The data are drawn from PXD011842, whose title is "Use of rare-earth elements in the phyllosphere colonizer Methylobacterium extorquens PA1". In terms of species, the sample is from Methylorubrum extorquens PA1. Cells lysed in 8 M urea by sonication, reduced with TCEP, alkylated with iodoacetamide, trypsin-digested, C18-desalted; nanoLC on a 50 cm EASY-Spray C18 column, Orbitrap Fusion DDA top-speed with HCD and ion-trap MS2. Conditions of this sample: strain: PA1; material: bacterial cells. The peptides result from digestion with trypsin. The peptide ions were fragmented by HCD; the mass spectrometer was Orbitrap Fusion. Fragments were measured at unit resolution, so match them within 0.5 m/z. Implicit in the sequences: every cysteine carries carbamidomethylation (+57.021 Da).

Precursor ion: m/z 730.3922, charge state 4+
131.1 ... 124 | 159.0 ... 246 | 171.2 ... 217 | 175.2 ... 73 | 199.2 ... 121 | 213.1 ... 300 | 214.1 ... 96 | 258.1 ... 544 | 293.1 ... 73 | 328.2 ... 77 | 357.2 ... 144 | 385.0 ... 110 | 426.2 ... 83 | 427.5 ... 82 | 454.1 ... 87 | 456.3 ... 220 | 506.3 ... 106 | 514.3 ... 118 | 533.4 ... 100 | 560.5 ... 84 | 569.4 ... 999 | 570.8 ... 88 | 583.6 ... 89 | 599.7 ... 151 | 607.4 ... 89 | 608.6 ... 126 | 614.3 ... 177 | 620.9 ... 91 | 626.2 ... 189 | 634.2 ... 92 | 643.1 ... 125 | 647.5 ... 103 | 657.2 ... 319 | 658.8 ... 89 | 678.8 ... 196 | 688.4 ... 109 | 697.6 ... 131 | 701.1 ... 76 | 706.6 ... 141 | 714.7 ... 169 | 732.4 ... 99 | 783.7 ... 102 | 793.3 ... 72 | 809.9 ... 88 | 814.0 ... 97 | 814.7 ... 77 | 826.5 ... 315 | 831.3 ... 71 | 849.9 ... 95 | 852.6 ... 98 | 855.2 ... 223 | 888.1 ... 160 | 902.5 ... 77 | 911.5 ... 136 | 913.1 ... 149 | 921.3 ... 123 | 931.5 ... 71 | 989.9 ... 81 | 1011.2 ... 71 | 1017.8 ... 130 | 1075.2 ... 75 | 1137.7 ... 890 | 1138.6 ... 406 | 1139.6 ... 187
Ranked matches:
1) SAVVSVTQIHAGAAYNVIPEGAHLTGTVR	99%
Mass error: -0.4 ppm
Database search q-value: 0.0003
Measured neutral mass: 2917.540 Da
Order not fixed by the main ion series: S1-A2, S5-I9, H10-A13, N16-I18, P19-E20, G21-L24, T25-V28
Peak annotations: 131.1 a2 | 159.0 b2 | 175.2 y1 | 258.1 b3 | 357.2 b4 | 426.2 b5-H2O | 456.3 y9++ | 533.4 y5 | 569.4 y11++ | 732.4 y14++ | 814.0 y15++ | 849.9 y16++ | 888.1 y26+++ | 911.5 y9 | 1017.8 y20++ | 1137.7 y11 | 1138.6 y11 isotope